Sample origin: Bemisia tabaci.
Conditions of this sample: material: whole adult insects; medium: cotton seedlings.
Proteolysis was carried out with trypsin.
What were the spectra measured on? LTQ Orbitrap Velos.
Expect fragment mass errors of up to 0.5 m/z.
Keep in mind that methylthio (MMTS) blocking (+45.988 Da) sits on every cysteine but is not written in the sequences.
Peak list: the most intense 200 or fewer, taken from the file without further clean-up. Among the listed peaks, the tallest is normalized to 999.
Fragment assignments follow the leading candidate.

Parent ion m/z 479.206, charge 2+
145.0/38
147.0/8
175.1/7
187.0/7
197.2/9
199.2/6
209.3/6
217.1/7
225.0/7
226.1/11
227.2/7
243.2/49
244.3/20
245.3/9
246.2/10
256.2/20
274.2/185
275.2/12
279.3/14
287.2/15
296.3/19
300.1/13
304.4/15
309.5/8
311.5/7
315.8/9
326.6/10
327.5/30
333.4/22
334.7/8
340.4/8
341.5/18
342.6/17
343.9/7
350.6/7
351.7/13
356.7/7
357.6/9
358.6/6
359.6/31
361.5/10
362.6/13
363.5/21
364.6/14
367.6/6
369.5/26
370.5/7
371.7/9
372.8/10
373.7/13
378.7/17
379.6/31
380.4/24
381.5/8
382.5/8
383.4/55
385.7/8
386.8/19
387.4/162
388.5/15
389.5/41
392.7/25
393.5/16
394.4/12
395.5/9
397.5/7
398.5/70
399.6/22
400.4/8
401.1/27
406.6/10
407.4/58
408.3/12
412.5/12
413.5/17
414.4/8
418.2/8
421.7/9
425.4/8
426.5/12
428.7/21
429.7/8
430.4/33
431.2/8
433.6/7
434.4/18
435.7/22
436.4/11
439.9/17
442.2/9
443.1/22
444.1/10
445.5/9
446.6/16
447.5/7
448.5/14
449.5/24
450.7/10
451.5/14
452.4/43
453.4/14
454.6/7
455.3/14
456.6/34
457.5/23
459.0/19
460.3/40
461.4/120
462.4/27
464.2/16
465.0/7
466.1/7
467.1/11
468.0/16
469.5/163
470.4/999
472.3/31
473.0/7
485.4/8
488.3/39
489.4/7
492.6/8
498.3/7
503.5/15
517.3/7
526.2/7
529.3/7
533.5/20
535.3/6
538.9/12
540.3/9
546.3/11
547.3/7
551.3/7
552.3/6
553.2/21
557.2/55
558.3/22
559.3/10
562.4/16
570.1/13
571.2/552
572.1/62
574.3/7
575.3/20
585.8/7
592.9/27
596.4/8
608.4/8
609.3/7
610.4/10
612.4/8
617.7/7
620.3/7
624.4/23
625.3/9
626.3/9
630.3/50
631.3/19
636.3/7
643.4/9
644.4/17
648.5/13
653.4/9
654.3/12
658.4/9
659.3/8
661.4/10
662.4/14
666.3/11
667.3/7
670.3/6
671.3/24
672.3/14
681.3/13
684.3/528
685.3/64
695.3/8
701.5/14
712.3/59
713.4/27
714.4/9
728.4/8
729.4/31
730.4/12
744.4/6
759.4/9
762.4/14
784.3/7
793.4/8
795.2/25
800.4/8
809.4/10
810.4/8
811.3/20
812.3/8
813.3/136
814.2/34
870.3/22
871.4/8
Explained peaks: 571.2 -> y5; 684.3 -> y6; 274.2 -> b3; 387.4 -> b4; 813.3 -> y7; 685.3 -> y6 isotope; 572.1 -> y5 isotope; 488.3 -> b5; 145.0 -> b2; 814.2 -> y7 isotope; 870.3 -> y8; 553.2 -> y5-18; 575.3 -> b6; 811.3 -> b8; 388.5 -> b4 isotope; 871.4 -> y8 isotope; 812.3 -> b8 isotope; 489.4 -> b5 isotope
What it could be:
1. SGELTSSCK - 0.99
Elemental formula: C36H64N10O16S2
Monoisotopic mass: 956.3943 Da
Intensity explained: 33%
Bond coverage: 7 of 8
Residues the ladder does not order: S7-C8